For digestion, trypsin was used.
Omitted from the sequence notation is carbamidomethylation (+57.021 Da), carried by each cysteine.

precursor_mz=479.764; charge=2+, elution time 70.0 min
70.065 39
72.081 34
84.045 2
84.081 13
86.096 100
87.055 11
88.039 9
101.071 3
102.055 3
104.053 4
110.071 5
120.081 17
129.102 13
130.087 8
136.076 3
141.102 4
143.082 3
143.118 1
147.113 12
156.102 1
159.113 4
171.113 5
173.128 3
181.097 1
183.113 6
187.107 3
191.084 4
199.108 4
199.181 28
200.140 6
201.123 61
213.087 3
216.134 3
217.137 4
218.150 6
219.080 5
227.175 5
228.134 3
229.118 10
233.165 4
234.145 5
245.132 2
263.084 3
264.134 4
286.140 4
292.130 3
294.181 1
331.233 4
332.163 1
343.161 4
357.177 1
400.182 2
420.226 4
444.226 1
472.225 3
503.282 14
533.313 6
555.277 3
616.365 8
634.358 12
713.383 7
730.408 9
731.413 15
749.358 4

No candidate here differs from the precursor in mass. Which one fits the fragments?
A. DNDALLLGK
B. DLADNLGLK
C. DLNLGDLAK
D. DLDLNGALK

Candidate C, DLNLGDLAK.

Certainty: 0.99
Identified fragments:
| m/z | ion |
|---|---|
| 147.11 | y1 |
| 218.15 | y2 |
| 331.23 | y3 |
| 503.28 | y5 |
| 616.37 | y6 |
| 730.41 | y7 |
| 229.12 | b2 |
| 343.16 | b3 |
| 129.10 | y1-H2O |
| 130.09 | y1-NH3 |
| 200.14 | y2-H2O |
| 713.38 | y7-NH3 |
| 88.04 | a1 |
| 201.12 | a2 |
| 143.12 | int LG-CO |
| 171.11 | int LG |
| 228.13 | int LN |
| 286.14 | int LGD |
| 357.18 | int GDLA |
| 400.18 | int NLGD |
| 84.08 | imm. K-NH3 |
| 86.10 | imm. L/I |
| 87.06 | imm. N |